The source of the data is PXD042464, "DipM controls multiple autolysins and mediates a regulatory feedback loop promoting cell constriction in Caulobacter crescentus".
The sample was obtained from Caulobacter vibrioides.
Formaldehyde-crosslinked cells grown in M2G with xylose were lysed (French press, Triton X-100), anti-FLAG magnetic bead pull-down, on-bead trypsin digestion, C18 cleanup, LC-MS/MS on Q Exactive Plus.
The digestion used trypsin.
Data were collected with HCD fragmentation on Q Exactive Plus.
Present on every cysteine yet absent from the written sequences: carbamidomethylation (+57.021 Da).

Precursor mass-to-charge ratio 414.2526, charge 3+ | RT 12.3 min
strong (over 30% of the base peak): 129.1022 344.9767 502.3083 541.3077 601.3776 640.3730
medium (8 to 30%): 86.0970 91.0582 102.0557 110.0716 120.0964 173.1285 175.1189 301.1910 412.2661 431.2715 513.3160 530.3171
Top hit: RIAAEVVAQKR
Certainty: firm
Next best: none
Molecular formula: C53H97N19O15 | Precursor mass error: -4.2 ppm | Explained intensity: 74% | Bond coverage: 6 of 10 | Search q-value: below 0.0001 | From protein: 1-deoxy-D-xylulose 5-phosphate reductoisomerase (dxr, B8GWR7) | Location: 386-396 | Organism: Caulobacter vibrioides
Annotated peaks:
| m/z | ion |
|---|---|
| 175.1189 | y1 +R |
| 431.2715 | y3 +QK |
| 502.3083 | y4 +A |
| 601.3776 | y5 +V |
| 301.1910 | y5²⁺ |
| 412.2661 | b4 |
| 541.3077 | b5 +E |
| 640.3730 | b6 +V |
| 513.3160 | a5 |
| 86.0970 | imm(L/I) |
| 102.0557 | imm(E) |